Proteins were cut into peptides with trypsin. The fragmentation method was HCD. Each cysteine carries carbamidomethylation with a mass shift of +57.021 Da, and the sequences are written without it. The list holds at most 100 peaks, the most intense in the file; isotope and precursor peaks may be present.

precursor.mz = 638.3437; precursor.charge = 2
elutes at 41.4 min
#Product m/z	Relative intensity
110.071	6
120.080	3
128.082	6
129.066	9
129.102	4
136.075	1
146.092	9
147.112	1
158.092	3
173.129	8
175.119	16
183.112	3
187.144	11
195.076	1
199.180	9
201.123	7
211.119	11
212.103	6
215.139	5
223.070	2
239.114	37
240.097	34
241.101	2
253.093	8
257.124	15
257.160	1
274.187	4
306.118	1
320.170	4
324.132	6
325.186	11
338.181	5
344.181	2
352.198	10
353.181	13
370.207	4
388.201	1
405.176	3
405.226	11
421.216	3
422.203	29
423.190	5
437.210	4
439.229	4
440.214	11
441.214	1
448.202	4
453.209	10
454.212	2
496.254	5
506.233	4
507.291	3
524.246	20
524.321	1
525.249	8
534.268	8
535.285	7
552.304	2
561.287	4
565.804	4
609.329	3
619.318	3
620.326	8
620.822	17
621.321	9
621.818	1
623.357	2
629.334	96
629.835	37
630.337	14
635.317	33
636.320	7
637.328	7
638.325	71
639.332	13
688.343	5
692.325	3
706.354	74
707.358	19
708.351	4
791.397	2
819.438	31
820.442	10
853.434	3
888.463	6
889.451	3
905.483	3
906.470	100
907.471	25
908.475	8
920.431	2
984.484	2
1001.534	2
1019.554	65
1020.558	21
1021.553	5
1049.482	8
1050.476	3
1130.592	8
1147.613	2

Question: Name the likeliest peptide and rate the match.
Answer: QQISLATQ[+0.9840]MVR
Probability correct: 90%

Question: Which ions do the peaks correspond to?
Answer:
906.47	y8
629.33	prec-H2O++
706.35	y6
1019.55	y9
239.11	b2-H2O
629.84	prec-H2O++ M+1
240.10	b2-NH3
635.32	y5
819.44	y7
907.47	y8 M+1
1020.56	y9 M+1
707.36	y6 M+1
175.12	y1
257.12	b2
630.34	prec-H2O++ M+2
353.18	b3-NH3
405.23	y3
440.21	b4-NH3
352.20	b3-H2O
820.44	y7 M+1
173.13	int IS-CO
1130.59	y10-NH3
908.48	y8 M+2
534.27	y4
636.32	y5 M+1
201.12	int IS
888.46	y8-H2O
1021.55	y9 M+2
688.34	y6-H2O
370.21	b3
439.23	b4-H2O
274.19	y2
183.11	int IS-H2O
889.45	y8-NH3
158.09	y1-NH3
853.43	b8-H2O
241.10	b2-NH3 M+1
1147.61	y10
1001.53	y9-H2O
984.48	b9-H2O
257.16	y2-NH3
388.20	y3-NH3
441.21	b4-NH3 M+1

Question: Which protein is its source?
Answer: T-complex protein 1 subunit epsilon (CCT5, P48643), residues 515 to 525.